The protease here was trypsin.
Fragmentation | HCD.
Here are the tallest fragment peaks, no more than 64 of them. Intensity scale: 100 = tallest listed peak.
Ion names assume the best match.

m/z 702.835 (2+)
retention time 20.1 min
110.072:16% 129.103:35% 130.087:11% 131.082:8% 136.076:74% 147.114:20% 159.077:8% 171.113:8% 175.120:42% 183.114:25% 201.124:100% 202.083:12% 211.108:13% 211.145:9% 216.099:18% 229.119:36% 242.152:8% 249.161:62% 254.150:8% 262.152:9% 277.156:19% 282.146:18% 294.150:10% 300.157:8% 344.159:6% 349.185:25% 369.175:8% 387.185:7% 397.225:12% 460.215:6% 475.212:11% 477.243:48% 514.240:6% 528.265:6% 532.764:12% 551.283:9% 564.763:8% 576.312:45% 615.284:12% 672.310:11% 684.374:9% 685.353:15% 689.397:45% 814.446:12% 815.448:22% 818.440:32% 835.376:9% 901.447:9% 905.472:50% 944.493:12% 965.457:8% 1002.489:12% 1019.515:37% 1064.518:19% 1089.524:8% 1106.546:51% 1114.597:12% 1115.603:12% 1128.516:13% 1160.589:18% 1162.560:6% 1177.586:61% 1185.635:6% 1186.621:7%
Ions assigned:
147.114: y1 +K
294.150: y2 +M(ox)
615.284: y5 +SAY
965.457: y9
1128.516: y10 +Y
564.763: y10^2
277.156: b2 +YI
129.103: y1-H2O
130.087: y1-NH3
551.283: y5-CH4SO
1064.518: y10-CH4SO
532.764: y10-CH4SO^2
249.161: a2
110.072: imm(H)
136.076: imm(Y)
Potential peptides:
* YIYGGHVSAYM(ox)K - probable
Monoisotopic mass: 1403.6544 Da | Share of listed intensity explained: 25% | Cleavages seen: 5 of 11 | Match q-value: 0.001 | Residues the ladder does not order: Y1-I2, G4-V7, S8-Y10